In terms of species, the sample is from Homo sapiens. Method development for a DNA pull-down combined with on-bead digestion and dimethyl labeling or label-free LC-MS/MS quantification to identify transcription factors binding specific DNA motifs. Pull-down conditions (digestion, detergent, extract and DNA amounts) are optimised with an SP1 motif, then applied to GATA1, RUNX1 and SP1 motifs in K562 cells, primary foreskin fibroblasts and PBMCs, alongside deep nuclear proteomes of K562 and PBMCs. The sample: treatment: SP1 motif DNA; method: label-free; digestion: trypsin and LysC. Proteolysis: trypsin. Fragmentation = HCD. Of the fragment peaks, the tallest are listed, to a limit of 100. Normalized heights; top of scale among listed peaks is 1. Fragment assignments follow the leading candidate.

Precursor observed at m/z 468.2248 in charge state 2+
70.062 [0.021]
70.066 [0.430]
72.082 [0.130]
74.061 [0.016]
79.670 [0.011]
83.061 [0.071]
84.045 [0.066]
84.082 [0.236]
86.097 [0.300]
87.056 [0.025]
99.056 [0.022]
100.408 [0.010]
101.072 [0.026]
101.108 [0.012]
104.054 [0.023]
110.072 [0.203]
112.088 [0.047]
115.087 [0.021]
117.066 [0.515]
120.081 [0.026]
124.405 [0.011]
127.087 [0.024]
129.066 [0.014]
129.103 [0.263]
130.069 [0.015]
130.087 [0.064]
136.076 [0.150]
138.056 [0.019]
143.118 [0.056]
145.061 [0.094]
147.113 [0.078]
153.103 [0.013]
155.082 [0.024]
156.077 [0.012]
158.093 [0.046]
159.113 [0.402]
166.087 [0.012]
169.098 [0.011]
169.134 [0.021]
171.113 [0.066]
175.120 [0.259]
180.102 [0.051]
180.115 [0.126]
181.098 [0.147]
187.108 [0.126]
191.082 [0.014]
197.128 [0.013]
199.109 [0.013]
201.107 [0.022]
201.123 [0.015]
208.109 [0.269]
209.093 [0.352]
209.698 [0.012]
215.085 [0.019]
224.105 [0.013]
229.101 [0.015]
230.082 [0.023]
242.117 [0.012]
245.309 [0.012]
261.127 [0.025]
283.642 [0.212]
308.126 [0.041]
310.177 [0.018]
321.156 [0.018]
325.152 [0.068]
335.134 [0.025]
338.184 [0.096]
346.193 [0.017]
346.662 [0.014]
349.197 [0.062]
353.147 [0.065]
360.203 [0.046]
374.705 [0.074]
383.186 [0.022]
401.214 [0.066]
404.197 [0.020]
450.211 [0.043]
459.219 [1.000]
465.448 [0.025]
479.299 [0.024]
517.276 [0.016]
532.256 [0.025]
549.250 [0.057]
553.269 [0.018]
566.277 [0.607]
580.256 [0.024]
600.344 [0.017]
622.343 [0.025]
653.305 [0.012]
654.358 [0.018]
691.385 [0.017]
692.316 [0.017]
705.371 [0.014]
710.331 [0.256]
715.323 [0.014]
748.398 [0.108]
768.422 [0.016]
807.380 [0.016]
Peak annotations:
175.120	y1
338.184	y2
566.277	y4
283.642	y4++
653.305	y5
710.331	y6
807.380	y7
404.197	y7++
158.093	y1-NH3
321.156	y2-NH3
549.250	y4-NH3
692.316	y6-H2O
346.662	y6-H2O++
208.109	b2-H2O
209.093	b2-NH3
353.147	b4-NH3
580.256	b6-H2O
101.072	a1
459.219	parent-H2O++
117.066	internal GS-CO
127.087	internal PG-CO
145.061	internal GS
155.082	internal PG
201.107	internal PM-CO
224.105	internal PGS-H2O
229.101	internal PM
242.117	internal PGS
70.066	immonium P
84.045	immonium Q-NH3
104.054	immonium M
112.088	immonium R-NH3
136.076	immonium Y
Sequence: QPGSPMYR
Chance of being right: 99%
Next best: none found
Modifications: none
Elemental formula: C40H62N12O12S
Monoisotopic mass: 934.4331 Da
Cleavages seen: 6 of 7
Protein: Ubiquitin carboxyl-terminal hydrolase 36 (USP36, Q9P275)
Location: 868-875
Taxon: Homo sapiens
Precursor neutral mass: 934.435 Da
Order not shown by the fragments: P5-M6